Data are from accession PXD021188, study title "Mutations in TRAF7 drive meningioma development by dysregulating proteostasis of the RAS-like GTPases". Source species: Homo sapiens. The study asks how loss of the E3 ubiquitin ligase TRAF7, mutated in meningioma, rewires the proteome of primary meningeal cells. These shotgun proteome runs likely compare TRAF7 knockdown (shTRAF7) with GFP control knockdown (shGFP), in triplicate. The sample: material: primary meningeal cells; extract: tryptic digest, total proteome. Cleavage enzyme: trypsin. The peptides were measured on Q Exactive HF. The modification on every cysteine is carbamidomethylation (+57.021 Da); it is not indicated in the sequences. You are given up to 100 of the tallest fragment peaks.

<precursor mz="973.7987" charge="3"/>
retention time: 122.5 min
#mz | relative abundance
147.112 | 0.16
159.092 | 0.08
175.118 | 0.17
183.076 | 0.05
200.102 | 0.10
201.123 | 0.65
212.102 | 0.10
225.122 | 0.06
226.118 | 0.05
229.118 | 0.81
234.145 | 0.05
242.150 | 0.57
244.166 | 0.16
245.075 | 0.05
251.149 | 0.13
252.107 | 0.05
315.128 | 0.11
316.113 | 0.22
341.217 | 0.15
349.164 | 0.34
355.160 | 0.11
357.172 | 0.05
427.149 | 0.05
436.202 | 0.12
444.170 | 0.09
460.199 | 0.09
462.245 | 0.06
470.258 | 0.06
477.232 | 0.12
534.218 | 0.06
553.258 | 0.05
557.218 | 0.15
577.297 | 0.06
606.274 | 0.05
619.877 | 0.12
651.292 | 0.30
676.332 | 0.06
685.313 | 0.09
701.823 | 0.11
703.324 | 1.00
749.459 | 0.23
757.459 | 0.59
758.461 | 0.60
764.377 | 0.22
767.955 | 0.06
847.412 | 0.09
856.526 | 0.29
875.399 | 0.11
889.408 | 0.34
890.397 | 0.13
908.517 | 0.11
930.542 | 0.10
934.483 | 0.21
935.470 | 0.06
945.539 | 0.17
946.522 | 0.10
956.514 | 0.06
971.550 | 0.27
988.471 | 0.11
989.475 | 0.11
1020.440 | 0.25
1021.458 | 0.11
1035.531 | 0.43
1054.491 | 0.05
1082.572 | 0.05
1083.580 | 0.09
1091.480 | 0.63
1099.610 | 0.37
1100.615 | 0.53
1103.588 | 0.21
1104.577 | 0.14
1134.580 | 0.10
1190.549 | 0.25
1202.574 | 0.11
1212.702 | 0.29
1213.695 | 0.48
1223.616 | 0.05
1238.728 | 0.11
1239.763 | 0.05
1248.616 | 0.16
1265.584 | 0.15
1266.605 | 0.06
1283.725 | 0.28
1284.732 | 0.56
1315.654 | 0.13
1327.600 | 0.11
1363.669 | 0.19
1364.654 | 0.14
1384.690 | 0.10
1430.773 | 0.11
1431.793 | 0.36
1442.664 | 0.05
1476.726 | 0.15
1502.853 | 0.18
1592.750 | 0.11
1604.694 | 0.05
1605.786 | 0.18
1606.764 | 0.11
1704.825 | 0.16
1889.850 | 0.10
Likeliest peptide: DLVPNHLSYYLYNHVAMWPEQSDK
ID confidence: very high
PTMs: none; Precursor error: +1.5 ppm; Explained intensity: 30%; Protein match: Leucine--tRNA ligase, cytoplasmic (LARS1, Q9P2J5); Species: Homo sapiens; Residues the ladder does not order: D1-L2, V3-H6, L7-Y10, Y12-N13, Q21-D23
What each peak is: 147.112 y(1), 159.092 W immonium, 201.123 a(2), 229.118 b(2), 355.160 int(PEQ), 436.202 y(7)-H2O++, 460.199 y(4)-NH3, 462.245 int(PNHL), 477.232 y(4), 557.218 int(PEQSD), 606.274 y(5), 676.332 b(6), 685.313 y(6)-H2O, 703.324 y(6), 889.408 y(7), 1020.440 y(8), 1091.480 y(9), 1190.549 y(10), 1202.574 b(10), 1315.654 b(11), 1327.600 y(11), 1592.750 b(13), 1604.694 y(13)